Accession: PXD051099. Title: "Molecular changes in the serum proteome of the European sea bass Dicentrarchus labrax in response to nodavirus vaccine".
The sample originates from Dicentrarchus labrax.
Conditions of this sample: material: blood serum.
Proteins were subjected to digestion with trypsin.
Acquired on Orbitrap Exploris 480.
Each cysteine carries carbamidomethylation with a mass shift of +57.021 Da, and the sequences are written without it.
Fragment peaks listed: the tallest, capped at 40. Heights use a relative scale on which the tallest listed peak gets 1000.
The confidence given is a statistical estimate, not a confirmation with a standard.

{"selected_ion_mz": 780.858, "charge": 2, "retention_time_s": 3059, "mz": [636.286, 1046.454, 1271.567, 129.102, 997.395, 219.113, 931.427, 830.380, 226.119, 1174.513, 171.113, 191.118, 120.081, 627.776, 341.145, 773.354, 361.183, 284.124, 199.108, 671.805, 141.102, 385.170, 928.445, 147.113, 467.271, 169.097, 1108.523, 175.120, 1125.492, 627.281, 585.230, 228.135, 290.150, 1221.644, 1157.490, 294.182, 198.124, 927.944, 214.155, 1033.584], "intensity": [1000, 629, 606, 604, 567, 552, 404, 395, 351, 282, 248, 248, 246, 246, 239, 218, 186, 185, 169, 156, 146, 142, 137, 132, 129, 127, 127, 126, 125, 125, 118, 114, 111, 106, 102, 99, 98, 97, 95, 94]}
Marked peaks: 120.081: immonium F | 141.102: AP-CO internal | 169.097: AP internal | 175.120: y1 | 191.118: a2 | 198.124: PQ-CO internal | 219.113: b2 | 226.119: PQ internal | 290.150: b3 | 341.145: PQD internal | 361.183: y3 | 627.281: y11-H2O^2 | 627.776: y11-NH3^2 | 636.286: y11^2 | 671.805: y12^2 | 773.354: y6 | 830.380: y7 | 931.427: y8 | 1046.454: y9 | 1157.490: y10-NH3 | 1174.513: y10 | 1271.567: y11
Potential peptides:
- FAAPQDTGPWEGER (confidence 99%)
Modified residues: none
Molecular formula: C69H97N19O23
Calculated mass: 1559.7005 Da
Matched intensity: 67%
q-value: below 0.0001
Protein: Carboxylic ester hydrolase (ces3, A0A8P4KE00)
Position in protein: 102-115